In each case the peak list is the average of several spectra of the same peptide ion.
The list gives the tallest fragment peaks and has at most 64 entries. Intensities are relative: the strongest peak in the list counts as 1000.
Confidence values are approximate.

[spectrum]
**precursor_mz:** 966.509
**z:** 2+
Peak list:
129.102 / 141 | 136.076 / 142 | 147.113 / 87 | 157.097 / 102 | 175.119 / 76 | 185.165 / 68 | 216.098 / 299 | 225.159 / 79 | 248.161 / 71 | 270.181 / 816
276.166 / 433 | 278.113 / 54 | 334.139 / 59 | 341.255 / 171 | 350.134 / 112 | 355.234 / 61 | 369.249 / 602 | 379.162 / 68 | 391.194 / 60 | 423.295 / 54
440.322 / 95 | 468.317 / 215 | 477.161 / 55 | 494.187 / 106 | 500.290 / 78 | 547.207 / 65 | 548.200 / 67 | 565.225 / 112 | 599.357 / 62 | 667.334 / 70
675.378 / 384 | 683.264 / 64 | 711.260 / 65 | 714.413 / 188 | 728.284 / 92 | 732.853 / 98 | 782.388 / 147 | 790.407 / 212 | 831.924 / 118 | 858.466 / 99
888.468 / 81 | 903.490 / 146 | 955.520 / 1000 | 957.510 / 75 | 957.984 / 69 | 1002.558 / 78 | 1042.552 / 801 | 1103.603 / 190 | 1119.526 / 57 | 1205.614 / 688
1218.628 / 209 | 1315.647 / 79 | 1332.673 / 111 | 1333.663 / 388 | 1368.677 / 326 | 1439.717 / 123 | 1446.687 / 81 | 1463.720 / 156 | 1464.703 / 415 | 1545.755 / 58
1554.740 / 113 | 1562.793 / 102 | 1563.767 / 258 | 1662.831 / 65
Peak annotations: y1 +K = 147.11; y2 +T = 248.16; y6 = 675.38; y7 +D = 790.41; y8 +L = 903.49; y9 +V = 1002.56; y10 +T = 1103.60; y11 +D = 1218.63; y12 +N(deam) = 1333.66; y12^2 = 667.33; y13 +M = 1464.70; y13^2 = 732.85; y14 +V = 1563.77; y14^2 = 782.39; y15 +V = 1662.83; y15^2 = 831.92; y16^2 +L = 888.47; b2 +GV = 157.10; b3 +L = 270.18; b4 +V = 369.25; b5 +V = 468.32; b6 +M = 599.36; y12-H2O = 1315.65; y13-H2O = 1446.69; y14-H2O = 1545.76; a2 = 129.10; a4 = 341.26; a5 = 440.32; precursor-H2O^2 = 957.51
Ranked matches: {"GVLVVMN(deam)DTVLDGRDVTK": "almost certain"}
Modified residues: deamidation on N7
Calculated monoisotopic mass: 1931.0034 Da
Explained intensity: 47%
Bond coverage: 13 of 17

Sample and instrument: Sample species: Escherichia coli. Peptides were fragmented with HCD.